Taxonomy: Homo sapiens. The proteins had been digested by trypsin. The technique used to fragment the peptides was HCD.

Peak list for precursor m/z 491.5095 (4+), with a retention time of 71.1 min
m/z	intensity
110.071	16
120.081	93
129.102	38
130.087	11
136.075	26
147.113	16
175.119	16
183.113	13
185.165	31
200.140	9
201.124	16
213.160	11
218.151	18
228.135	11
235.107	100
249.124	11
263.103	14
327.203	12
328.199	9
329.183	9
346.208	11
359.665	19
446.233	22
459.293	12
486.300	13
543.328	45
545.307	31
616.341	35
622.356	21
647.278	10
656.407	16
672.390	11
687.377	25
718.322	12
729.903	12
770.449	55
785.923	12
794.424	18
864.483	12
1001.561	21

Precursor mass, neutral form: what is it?
1962.009 Da, calculated as (m/z − 1.00728) × 4.

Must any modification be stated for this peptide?
No, none to report.

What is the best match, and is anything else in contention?
LDFEDTKLHEIYIQAK, probability 0.99

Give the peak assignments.
120.081: Imm-F
129.102: y1-H2O
136.075: Imm-Y
622.356: y5
218.151: y2
794.424: y13++
147.113: y1
201.124: a2
110.071: Imm-H
729.903: y12++
459.293: y4
864.483: y7
130.087: y1-NH3
672.390: y11++
346.208: y3
200.140: y2-H2O
329.183: y3-NH3
328.199: y3-H2O

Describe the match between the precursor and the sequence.
Computed m/z 491.5097, giving -0.5 ppm error.

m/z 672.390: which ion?
m/z 672.390 is y11++: the last 11 residues (TKLHEIYIQAK), charge 2+.

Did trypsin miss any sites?
1 missed: after K7.